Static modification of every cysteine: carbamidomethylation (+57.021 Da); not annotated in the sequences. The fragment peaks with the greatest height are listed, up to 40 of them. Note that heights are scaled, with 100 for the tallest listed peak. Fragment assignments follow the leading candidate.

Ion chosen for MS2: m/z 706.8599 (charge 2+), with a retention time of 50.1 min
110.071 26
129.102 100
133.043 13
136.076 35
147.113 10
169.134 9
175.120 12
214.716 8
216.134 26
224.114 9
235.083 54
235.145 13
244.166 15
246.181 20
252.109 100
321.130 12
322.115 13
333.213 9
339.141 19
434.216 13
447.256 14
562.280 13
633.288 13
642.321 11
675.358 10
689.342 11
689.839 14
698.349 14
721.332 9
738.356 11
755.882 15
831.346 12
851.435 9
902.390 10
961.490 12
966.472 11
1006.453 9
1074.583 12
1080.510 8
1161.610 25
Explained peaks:
246.181: y_2
333.213: y_3
447.256: y_4
562.280: y_5
675.358: y_6
961.490: y_9
1074.583: y_10
1161.610: y_11
252.109: b_2
339.141: b_3
738.356: b_7
851.435: b_8
966.472: b_9
1080.510: b_10
235.083: b_2-NH3
321.130: b_3-H2O
322.115: b_3-NH3
434.216: b_4-H2O
721.332: b_7-NH3
224.114: a_2
698.349: precursor-NH3++
216.134: internal SK
110.071: immonium H
Suggested sequence: NHSLNTALDNSKV (0.99)
Molecular formula: C58H97N19O22
Theoretical neutral mass: 1411.7056 Da
Share of listed intensity explained: 59%
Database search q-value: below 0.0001
Measured neutral mass: 1411.705 Da
Order not shown by the fragments: N1-H2, N5-A7, K12-V13

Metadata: Organism: Dreissena rostriformis bugensis. Recorded for this sample: material: digestive gland. Digested with trypsin. MS/MS acquired on Q Exactive HF-X.